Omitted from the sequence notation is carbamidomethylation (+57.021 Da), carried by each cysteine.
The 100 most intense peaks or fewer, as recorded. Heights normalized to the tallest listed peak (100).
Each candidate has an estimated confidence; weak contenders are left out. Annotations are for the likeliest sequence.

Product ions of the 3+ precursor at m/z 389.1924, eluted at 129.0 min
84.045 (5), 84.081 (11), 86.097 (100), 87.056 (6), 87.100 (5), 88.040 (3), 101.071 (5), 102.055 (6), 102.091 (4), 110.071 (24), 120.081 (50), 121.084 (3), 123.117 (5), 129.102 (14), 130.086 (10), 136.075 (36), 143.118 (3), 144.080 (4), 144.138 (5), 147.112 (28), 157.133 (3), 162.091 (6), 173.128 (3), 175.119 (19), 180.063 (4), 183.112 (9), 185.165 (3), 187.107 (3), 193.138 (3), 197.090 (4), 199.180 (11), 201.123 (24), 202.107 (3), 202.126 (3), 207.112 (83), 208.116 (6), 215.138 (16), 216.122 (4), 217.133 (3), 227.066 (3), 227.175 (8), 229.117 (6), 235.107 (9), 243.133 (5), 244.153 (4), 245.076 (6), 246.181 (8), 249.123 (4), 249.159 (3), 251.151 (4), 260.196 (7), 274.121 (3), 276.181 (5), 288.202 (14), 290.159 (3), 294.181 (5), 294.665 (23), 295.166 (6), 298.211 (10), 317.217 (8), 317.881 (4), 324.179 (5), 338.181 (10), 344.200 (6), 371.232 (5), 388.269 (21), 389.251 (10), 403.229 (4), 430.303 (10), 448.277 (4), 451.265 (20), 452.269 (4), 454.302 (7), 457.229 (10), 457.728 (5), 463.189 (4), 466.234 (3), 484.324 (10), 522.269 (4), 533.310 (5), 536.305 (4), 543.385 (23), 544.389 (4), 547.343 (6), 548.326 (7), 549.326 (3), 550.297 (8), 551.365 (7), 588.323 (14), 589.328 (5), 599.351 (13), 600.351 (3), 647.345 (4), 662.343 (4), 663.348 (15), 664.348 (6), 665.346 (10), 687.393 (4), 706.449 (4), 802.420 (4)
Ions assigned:
* 84.045 = immonium E-H2O
* 86.097 = immonium L/I
* 87.100 = immonium L/I 13C
* 88.040 = immonium D
* 102.055 = immonium E
* 110.071 = immonium H
* 120.081 = immonium F
* 121.084 = immonium F 13C
* 136.075 = immonium Y
* 175.119 = y1+
* 207.112 = a2+
* 208.116 = a2+ 13C
* 227.066 = internal ED-H2O
* 235.107 = b2+
* 245.076 = internal ED
* 251.151 = internal HL
* 294.665 = y4++
* 295.166 = y4++ 13C
* 338.181 = y2+
* 344.200 = y5++
* 451.265 = y3+
* 452.269 = y3+ 13C
* 457.229 = y7-H2O++
* 457.728 = y7-H2O++ 13C
* 466.234 = y7++
* 588.323 = y4+
* 589.328 = y4+ 13C
* 687.393 = y5+
* 802.420 = y6+
Possible identities:
#1 SFEDVHLYR: 0.99
Formula: C53H76N14O16 | Calculated mass: 1164.5564 Da | Explained intensity: 49% | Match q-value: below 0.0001 | Protein: GTPase KRas isoform X1 (zgc:55558, A0AC58IHA8) | Organism: Danio rerio

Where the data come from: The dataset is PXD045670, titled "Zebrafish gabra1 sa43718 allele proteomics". Sample species: Danio rerio. Conditions of this sample: material: whole brain homogenate. Protease for the digest: trypsin. Instrument of acquisition: Q Exactive.